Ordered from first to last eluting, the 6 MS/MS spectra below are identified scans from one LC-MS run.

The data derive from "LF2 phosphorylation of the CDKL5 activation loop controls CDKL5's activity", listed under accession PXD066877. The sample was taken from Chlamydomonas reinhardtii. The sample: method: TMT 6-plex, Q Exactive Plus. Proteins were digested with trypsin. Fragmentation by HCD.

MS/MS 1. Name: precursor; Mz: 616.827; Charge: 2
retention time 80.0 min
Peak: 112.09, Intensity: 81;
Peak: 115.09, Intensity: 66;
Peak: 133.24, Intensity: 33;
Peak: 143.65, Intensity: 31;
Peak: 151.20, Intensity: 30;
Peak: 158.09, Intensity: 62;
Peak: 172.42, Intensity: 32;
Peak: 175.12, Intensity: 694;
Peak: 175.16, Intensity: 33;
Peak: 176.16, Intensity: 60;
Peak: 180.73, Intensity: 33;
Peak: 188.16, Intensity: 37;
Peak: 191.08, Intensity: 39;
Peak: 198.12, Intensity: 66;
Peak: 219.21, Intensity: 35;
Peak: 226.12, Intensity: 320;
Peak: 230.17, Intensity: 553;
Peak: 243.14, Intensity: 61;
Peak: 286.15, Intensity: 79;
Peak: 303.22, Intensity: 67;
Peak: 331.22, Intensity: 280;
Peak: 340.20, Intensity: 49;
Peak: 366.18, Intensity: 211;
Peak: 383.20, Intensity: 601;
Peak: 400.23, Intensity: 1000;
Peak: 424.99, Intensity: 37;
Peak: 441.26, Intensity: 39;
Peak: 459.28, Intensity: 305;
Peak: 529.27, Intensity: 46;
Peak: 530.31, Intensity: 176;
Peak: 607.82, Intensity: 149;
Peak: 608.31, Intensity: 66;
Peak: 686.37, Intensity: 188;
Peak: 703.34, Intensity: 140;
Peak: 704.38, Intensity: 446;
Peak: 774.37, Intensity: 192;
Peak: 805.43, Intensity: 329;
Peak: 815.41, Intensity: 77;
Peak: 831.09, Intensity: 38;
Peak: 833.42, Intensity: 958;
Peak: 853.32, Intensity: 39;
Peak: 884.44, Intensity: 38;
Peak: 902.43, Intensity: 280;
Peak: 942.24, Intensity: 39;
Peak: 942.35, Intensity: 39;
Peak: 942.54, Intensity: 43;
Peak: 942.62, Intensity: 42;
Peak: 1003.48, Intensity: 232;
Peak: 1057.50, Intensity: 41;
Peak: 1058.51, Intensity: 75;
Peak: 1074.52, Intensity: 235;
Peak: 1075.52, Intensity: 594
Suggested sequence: (+229.16)-TQASSEPQR
Chance of being right: 0.99
Could also be: none
Modified residues: a TMT 6/10/11-plex tag on the N-terminus
Molecular formula: C47[13C]4H86N15[15N]O19
Calculated mass: 1231.6360 Da
Explained intensity: 76%
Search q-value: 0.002
From protein: Uncharacterized protein (CHLRE_04g216000v5, A0A2K3DTQ6)
Protein positions: 739-747
Species: Chlamydomonas reinhardtii
Peak annotations: 175.12 is y_1; 400.23 is y_3; 529.27 is y_4; 703.34 is y_6; 774.37 is y_7; 902.43 is y_8; 331.22 is b_1; 459.28 is b_2; 530.31 is b_3; 704.38 is b_5; 833.42 is b_6; 158.09 is y_1-NH3; 286.15 is y_2-NH3; 383.20 is y_3-NH3; 441.26 is b_2-H2O; 686.37 is b_5-H2O; 815.41 is b_6-H2O; 303.22 is a_1; 805.43 is a_6; 607.82 is prec-H2O(2+); 608.31 is prec-NH3(2+); 198.12 is internal PQ-CO; 226.12 is internal PQ; 112.09 is imm(R-NH3); 230.17 is whole tag

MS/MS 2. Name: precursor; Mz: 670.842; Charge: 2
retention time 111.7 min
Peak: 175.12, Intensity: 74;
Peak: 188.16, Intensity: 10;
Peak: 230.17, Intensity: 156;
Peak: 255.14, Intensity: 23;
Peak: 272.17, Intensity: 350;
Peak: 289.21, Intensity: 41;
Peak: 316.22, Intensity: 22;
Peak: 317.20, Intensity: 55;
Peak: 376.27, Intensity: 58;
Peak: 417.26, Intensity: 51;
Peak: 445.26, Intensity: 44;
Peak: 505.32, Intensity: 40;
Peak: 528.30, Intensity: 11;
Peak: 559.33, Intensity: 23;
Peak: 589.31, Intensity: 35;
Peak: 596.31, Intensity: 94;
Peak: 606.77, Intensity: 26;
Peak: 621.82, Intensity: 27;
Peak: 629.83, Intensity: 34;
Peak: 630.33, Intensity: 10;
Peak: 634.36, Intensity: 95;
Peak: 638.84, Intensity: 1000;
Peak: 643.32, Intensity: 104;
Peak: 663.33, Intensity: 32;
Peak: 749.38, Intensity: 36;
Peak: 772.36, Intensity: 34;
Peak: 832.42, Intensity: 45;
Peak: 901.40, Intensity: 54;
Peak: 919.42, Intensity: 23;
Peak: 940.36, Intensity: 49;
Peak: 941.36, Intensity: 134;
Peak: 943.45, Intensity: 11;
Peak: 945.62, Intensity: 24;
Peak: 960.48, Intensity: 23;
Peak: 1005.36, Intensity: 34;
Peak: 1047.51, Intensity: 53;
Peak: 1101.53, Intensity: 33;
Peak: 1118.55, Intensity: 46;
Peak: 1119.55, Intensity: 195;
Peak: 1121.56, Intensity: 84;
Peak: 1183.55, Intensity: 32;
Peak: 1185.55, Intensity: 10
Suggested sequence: (+229.16)-SQM(+15.99)DEEK(+229.16)
Chance of being right: 0.90
Could also be: none
Modified residues: a TMT 6/10/11-plex tag on the N-terminus, oxidation on M3 and a TMT 6/10/11-plex tag on K7
Molecular formula: C49[13C]8H95N11[15N]2O21S
Calculated mass: 1339.6695 Da
Explained intensity: 55%
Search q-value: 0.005
From protein: Intraflagellar transport protein 81 (IFT81, Q68RJ5)
Protein positions: 474-480
Species: Chlamydomonas reinhardtii
Peak annotations: 376.27 is y_1; 505.32 is y_2; 634.36 is y_3; 749.38 is y_4; 317.20 is b_1; 445.26 is b_2; 832.42 is y_5-CH4SO; 960.48 is y_6-CH4SO; 528.30 is b_3-CH4SO; 643.32 is b_4-CH4SO; 772.36 is b_5-CH4SO; 901.40 is b_6-CH4SO; 289.21 is a_1; 417.26 is a_2; 638.84 is prec-CH4SO(2+); 230.17 is whole tag

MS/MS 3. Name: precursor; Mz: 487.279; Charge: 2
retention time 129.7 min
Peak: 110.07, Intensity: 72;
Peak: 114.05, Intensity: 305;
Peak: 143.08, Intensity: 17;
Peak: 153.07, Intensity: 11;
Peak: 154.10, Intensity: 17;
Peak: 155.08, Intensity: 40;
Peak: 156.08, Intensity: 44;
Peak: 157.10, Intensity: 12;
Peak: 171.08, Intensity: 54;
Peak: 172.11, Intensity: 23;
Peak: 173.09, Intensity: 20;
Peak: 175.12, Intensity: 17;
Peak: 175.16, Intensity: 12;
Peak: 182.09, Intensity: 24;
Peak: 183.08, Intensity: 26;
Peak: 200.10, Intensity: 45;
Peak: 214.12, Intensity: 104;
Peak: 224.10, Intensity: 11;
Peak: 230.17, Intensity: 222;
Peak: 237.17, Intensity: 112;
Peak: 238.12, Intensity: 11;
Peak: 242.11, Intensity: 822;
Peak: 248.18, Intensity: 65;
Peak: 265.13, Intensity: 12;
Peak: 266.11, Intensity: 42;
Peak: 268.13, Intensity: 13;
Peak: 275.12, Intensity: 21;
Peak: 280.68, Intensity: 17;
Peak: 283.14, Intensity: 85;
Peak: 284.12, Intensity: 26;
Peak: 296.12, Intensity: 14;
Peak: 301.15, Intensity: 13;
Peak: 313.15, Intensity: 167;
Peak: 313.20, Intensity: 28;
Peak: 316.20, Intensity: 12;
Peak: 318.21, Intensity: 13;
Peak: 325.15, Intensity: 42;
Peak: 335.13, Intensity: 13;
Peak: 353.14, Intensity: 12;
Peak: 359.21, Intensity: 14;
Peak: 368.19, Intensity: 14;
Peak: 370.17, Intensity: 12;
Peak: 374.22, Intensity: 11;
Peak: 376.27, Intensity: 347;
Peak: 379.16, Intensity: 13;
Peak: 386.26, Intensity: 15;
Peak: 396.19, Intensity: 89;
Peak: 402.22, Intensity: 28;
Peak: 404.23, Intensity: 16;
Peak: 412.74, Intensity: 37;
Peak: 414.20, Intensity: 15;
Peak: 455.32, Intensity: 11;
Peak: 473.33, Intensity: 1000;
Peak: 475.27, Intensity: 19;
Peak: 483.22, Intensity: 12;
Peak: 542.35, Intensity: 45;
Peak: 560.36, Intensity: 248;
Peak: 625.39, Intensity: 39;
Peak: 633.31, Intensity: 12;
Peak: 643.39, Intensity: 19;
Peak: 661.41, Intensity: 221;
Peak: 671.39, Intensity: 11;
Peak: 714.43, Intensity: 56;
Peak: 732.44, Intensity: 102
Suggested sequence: (+42.01)-AQATSPK(+229.16)
Chance of being right: 0.99
Could also be: none
Modified residues: acetylation on the N-terminus and a TMT 6/10/11-plex tag on K7
Molecular formula: C39[13C]4H73N10[15N]O14
Calculated mass: 972.5443 Da
Explained intensity: 80%
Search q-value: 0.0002
From protein: Uncharacterized protein (CHLRE_08g367550v5, A0A2K3DGZ5)
Protein positions: 2-8
Species: Chlamydomonas reinhardtii
Peak annotations: 376.27 is y_1; 473.33 is y_2; 560.36 is y_3; 661.41 is y_4; 732.44 is y_5; 114.05 is b_1; 242.11 is b_2; 313.15 is b_3; 414.20 is b_4; 455.32 is y_2-H2O; 542.35 is y_3-H2O; 643.39 is y_4-H2O; 714.43 is y_5-H2O; 224.10 is b_2-H2O; 296.12 is b_3-NH3; 396.19 is b_4-H2O; 483.22 is b_5-H2O; 214.12 is a_2; 155.08 is internal AT-H2O; 172.11 is internal QA-CO; 173.09 is internal AT; 200.10 is internal QA; 283.14 is internal QAT-H2O; 301.15 is internal QAT; 230.17 is whole tag

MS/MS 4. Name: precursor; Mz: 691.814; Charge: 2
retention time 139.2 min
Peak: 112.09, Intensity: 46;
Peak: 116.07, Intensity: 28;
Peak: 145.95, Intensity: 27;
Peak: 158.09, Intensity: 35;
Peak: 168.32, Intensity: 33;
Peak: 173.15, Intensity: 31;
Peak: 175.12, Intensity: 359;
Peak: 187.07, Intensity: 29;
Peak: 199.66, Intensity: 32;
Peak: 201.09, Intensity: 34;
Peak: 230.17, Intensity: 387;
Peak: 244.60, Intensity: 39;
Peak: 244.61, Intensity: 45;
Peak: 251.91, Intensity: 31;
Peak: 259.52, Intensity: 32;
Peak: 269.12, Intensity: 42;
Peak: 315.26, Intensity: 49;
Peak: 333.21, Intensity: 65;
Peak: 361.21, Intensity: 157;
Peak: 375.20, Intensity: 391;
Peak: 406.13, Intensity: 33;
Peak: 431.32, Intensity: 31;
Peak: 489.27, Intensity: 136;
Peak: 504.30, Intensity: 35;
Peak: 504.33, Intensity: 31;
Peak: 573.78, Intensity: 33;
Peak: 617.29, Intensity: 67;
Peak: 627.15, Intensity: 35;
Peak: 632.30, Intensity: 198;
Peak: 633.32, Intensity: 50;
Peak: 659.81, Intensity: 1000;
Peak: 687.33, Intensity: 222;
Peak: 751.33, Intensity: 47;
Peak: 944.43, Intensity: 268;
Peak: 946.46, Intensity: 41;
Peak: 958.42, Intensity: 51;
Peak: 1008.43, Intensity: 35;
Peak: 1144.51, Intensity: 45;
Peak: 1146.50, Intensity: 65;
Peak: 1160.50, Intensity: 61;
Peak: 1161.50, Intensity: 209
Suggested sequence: (+229.16)-MQM(+15.99)DAADAER
Chance of being right: 0.95
Could also be: none
Modified residues: a TMT 6/10/11-plex tag on the N-terminus and oxidation on M3
Molecular formula: C51[13C]4H92N15[15N]O21S2
Calculated mass: 1381.6169 Da
Explained intensity: 75%
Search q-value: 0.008
From protein: Flagellar associated protein (CHLRE_03g171900v5, A0A2K3DX53)
Protein positions: 299-308
Species: Chlamydomonas reinhardtii
Peak annotations: 175.12 is y_1; 375.20 is y_3; 632.30 is y_6; 361.21 is b_1; 489.27 is b_2; 751.33 is b_4; 1008.43 is b_7; 158.09 is y_1-NH3; 958.42 is y_9-CH4SO; 687.33 is b_4-CH4SO; 944.43 is b_7-CH4SO; 1144.51 is b_9-CH4SO; 333.21 is a_1; 659.81 is prec-CH4SO(2+); 112.09 is imm(R-NH3); 230.17 is whole tag

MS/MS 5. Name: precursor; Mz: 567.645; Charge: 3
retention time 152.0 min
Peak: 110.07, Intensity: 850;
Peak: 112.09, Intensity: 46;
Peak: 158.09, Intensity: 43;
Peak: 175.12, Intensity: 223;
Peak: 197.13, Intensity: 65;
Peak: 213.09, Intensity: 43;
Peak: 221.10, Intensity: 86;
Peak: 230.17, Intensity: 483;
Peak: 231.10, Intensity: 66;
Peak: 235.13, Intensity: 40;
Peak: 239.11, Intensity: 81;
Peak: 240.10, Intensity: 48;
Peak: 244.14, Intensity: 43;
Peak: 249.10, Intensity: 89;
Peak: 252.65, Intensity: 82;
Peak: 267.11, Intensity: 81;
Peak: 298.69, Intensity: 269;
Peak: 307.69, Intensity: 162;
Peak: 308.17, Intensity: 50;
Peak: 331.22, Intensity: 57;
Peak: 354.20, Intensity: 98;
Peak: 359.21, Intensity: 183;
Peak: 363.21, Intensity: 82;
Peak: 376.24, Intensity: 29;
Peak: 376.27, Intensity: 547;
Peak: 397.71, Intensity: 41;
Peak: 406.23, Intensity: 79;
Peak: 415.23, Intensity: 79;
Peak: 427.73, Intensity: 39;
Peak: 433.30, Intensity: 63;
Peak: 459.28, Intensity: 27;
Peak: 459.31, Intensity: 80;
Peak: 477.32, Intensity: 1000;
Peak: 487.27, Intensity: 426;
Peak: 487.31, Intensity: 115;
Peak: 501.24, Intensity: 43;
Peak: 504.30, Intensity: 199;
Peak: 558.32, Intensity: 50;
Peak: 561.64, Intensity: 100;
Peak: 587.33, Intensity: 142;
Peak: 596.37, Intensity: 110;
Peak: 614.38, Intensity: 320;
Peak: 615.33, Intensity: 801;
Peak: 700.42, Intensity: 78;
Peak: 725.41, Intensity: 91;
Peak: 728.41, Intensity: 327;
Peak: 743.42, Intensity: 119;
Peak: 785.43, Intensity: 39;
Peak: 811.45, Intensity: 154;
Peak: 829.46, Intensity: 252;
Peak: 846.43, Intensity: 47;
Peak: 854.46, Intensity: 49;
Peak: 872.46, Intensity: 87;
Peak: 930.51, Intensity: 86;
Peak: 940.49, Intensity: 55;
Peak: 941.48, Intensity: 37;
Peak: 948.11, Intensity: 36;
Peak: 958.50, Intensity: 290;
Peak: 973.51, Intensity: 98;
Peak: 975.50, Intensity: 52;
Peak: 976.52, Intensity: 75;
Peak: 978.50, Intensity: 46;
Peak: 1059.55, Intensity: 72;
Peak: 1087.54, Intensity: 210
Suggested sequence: (+229.16)-EQQLTEEHTK(+229.16)
Chance of being right: 0.99
Could also be: none
Modified residues: a TMT 6/10/11-plex tag on the N-terminus and a TMT 6/10/11-plex tag on K10
Molecular formula: C67[13C]8H123N17[15N]2O25
Calculated mass: 1699.9147 Da
Explained intensity: 82%
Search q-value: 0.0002
From protein: Coiled-coil flagellar protein (MBO2, Q8S4W6)
Protein positions: 250-259
Species: Chlamydomonas reinhardtii
Peak annotations: 376.27 is y_1; 477.32 is y_2; 614.38 is y_3; 307.69 is y_3(2+); 743.42 is y_4; 872.46 is y_5; 973.51 is y_6; 359.21 is b_1; 487.27 is b_2; 615.33 is b_3; 728.41 is b_4; 829.46 is b_5; 958.50 is b_6; 1087.54 is b_7; 459.31 is y_2-H2O; 596.37 is y_3-H2O; 298.69 is y_3-H2O(2+); 725.41 is y_4-H2O; 363.21 is y_4-H2O(2+); 854.46 is y_5-H2O; 427.73 is y_5-H2O(2+); 811.45 is b_5-H2O; 940.49 is b_6-H2O; 941.48 is b_6-NH3; 331.22 is a_1; 459.28 is a_2; 587.33 is a_3; 700.42 is a_4; 930.51 is a_6; 1059.55 is a_7; 561.64 is prec-H2O(3+); 213.09 is internal TE-H2O; 221.10 is internal HT-H2O; 231.10 is internal TE; 239.11 is internal HT; 249.10 is internal EH-H2O; 267.11 is internal EH; 110.07 is imm(H); 230.17 is whole tag

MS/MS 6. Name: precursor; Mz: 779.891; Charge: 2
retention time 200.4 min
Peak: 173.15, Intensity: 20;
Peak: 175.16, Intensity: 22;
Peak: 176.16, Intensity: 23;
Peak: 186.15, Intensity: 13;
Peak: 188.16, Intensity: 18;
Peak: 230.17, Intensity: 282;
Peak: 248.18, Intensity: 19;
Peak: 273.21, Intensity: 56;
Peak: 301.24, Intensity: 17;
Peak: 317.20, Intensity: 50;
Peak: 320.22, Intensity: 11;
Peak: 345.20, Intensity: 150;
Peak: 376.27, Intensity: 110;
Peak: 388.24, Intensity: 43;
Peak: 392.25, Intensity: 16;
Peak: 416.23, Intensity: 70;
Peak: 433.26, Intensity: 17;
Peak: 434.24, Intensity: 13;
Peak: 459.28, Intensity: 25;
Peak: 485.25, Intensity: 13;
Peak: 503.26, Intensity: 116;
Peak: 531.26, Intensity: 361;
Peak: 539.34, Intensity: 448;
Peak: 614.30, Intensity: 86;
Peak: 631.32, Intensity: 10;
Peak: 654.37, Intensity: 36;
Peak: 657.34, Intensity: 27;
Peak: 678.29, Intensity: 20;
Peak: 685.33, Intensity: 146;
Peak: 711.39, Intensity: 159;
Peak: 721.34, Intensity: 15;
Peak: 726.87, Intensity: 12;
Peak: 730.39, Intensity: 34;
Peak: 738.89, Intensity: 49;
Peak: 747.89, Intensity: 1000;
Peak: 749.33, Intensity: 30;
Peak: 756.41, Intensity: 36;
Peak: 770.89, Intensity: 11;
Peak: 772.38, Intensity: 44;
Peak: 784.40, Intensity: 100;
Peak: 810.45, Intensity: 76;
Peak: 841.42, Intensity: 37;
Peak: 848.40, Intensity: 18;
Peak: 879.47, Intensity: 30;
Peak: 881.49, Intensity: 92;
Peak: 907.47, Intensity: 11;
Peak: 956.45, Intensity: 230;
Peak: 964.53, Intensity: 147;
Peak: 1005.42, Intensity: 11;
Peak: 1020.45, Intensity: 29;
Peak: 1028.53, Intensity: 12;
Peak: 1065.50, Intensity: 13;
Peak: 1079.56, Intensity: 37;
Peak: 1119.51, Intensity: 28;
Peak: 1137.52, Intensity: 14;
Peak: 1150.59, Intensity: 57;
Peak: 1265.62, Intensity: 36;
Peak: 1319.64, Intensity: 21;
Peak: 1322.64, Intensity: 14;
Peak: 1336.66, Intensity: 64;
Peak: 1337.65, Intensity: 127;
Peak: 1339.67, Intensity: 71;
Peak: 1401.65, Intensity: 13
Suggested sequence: (+229.16)-DADM(+15.99)AVGDYK(+229.16)
Chance of being right: 0.90
Could also be: none
Modified residues: a TMT 6/10/11-plex tag on the N-terminus, oxidation on M4 and a TMT 6/10/11-plex tag on K10
Molecular formula: C61[13C]8H109N13[15N]2O23S
Calculated mass: 1557.7751 Da
Explained intensity: 81%
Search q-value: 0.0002
From protein: Dynein-1-beta heavy chain, flagellar inner arm I1 complex (DHC10, Q9MBF8)
Protein positions: 776-785
Species: Chlamydomonas reinhardtii
Peak annotations: 376.27 is y_1; 539.34 is y_2; 654.37 is y_3; 711.39 is y_4; 810.45 is y_5; 881.49 is y_6; 1028.53 is y_7; 345.20 is b_1; 416.23 is b_2; 531.26 is b_3; 678.29 is b_4; 749.33 is b_5; 848.40 is b_6; 1020.45 is b_8; 964.53 is y_7-CH4SO; 1079.56 is y_8-CH4SO; 1150.59 is y_9-CH4SO; 614.30 is b_4-CH4SO; 685.33 is b_5-CH4SO; 784.40 is b_6-CH4SO; 841.42 is b_7-CH4SO; 956.45 is b_8-CH4SO; 1119.51 is b_9-CH4SO; 317.20 is a_1; 388.24 is a_2; 503.26 is a_3; 721.34 is a_5; 747.89 is prec-CH4SO(2+); 770.89 is prec-H2O(2+); 230.17 is whole tag